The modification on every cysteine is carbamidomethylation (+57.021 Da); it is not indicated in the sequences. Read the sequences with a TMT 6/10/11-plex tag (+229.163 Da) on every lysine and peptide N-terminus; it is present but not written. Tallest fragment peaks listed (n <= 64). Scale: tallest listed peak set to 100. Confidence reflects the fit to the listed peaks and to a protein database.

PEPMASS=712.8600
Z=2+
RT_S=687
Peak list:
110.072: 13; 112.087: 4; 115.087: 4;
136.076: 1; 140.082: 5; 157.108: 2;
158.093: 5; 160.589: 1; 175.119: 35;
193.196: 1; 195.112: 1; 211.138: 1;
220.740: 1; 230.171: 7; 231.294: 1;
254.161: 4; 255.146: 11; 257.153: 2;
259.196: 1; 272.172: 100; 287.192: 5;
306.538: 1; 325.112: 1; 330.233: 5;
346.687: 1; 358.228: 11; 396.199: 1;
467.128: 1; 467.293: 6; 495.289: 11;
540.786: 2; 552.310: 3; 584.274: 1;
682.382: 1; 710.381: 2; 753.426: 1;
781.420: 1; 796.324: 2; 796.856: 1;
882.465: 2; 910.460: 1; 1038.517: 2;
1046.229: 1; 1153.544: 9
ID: GAHGGTAEQDPR (confidence 99%)
Formula: C55[13C]4H94N19[15N]O21
Precursor mass error: +3.3 ppm
Bond coverage: 10 of 11
Measured neutral mass: 1423.705 Da
Marked peaks:
- y2, 272.17
- y1, 175.12
- imm H, 110.07
- y2-17, 255.15
- b2, 358.23
- b3, 495.29
- b10, 1153.54
- cleaved tag, 230.17
- a3, 467.29
- b1, 287.19
- y1-17, 158.09
- a2, 330.23
- y2-18, 254.16
- imm R-17, 112.09
- b4, 552.31
- y1-18, 157.11
- b9, 1038.52
- a8, 882.47
- b6, 710.38
- b6-18^2, 346.69
- a1, 259.20
- a7, 753.43
- b8, 910.46
- b7, 781.42
- a6, 682.38

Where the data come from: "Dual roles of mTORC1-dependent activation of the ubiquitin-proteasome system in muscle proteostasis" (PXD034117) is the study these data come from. Sampled organism(s): Mus musculus. The sample: material: skeletal muscle. The protease used was trypsin. Data acquired on Q Exactive HF.